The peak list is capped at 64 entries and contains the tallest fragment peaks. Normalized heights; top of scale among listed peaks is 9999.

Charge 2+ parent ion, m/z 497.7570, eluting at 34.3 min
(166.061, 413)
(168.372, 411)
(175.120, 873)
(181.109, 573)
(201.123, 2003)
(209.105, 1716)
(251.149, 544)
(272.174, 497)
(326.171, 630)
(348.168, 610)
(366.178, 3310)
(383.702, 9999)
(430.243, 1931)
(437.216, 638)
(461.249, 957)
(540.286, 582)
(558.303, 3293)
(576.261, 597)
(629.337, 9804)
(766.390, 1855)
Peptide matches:
#1 DLHAQASRP - 0.99
Modifications: none | Chemical formula: C41H67N15O14 | Monoisotopic mass: 993.4992 Da | Cleavages seen: 5 of 8 | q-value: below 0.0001 | From protein: Response regulator (SPO1023, Q5LUN0) | Residues: 118-126 | Measured neutral mass: 993.499 Da | Residues the ladder does not order: D1-L2, A6-S7, R8-P9
Ions assigned: 383.702 [y7^2] | 629.337 [y6] | 366.178 [b3] | 558.303 [y5] | 201.123 [a2] | 430.243 [y4] | 766.390 [y7] | 209.105 [int(HA)] | 437.216 [b4] | 348.168 [b3-H2O] | 540.286 [y5-H2O] | 181.109 [int(HA-CO)] | 272.174 [y2]

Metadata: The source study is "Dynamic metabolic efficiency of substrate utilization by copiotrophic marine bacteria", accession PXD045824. The study covers Alteromonas macleodii and Ruegeria pomeroyi DSS-3. Sample details: strain: DSS-3; material: cells; medium: acetate. Digested with trypsin. The experiment used Orbitrap Fusion as its mass spectrometer.